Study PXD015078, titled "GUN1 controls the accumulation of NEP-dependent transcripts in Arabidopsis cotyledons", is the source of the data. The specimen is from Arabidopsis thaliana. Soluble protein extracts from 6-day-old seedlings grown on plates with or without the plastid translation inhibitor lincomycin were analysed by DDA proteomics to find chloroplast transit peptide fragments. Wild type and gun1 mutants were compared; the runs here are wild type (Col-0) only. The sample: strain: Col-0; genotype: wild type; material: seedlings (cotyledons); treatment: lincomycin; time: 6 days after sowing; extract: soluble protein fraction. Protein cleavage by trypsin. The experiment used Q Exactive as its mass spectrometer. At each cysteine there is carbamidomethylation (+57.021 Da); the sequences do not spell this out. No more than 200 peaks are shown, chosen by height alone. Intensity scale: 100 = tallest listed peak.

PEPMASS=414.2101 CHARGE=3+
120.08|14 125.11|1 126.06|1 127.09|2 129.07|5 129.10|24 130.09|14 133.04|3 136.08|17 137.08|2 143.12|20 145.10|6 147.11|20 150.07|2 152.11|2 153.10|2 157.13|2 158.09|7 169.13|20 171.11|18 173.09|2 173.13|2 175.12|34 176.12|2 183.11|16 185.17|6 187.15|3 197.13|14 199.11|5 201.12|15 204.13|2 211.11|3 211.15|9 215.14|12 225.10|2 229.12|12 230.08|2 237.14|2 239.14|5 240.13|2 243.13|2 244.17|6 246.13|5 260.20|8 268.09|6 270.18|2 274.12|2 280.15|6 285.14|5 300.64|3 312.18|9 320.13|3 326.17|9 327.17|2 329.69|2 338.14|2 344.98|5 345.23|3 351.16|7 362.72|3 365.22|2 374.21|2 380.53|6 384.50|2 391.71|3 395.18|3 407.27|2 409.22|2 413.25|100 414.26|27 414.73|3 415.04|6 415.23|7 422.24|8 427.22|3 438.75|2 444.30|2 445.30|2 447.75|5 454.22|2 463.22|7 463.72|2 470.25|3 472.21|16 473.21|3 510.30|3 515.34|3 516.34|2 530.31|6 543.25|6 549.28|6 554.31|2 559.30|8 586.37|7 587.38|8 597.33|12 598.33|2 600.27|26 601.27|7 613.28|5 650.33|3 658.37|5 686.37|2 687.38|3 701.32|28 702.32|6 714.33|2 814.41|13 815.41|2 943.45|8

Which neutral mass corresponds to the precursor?
By the relation M = (m/z − 1.00728) × 3, M is 1239.608 Da.

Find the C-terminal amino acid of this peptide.
R, that is, arginine.

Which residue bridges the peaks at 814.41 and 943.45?
Delta = 129.04; match: glutamate (E) (residue mass 129.04).

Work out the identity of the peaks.
175.12: y1+
312.18: y2+
472.21: y3+
543.25: y4+
600.27: y5+
300.64: y5++
701.32: y6+
351.16: y6++
814.41: y7+
943.45: y8+
380.53: y10+++
199.11: b2+
427.22: b4+
158.09: y1-NH3+
463.22: y8-H2O++
171.11: a2+
270.18: a3+
326.17: int PVE
597.33: int PVELTG
133.04: imm. C(cam)
176.12: y1+ iso1
327.17: int PVE iso1
463.72: y8-H2O++ iso1
473.21: y3+ iso1
601.27: y5+ iso1
702.32: y6+ iso1
815.41: y7+ iso1

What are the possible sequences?
TPVELTGACHR
P(correct): 99%